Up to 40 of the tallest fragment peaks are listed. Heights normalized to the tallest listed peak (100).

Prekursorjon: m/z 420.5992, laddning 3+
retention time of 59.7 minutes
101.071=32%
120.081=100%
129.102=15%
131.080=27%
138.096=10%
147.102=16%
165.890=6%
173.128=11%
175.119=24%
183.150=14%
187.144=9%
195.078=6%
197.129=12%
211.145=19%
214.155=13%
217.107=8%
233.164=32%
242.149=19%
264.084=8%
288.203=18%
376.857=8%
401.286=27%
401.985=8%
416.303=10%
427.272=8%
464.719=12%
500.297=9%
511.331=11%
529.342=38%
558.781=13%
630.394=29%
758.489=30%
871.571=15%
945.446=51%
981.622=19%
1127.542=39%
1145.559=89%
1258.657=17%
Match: KFLQLTQLLR
How sure: almost certain
Molecular formula: C59H102N16O14 | Precursor mass error: -0.3 ppm | Intensity explained: 33% | Cleavages seen: 5 of 9 | Neutral mass: 1258.776 Da
Matched peaks:
101.071  immonium Q
120.081  immonium F
175.119  y1
288.203  y2
401.286  y3
511.331  y4-H2O
529.342  y4
630.394  b5

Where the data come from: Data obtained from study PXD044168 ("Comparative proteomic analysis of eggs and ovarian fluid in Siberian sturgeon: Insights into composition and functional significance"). Sample origin: Acipenser baerii. The enzyme used for digestion was trypsin. Spectrometer: Orbitrap Exploris 480.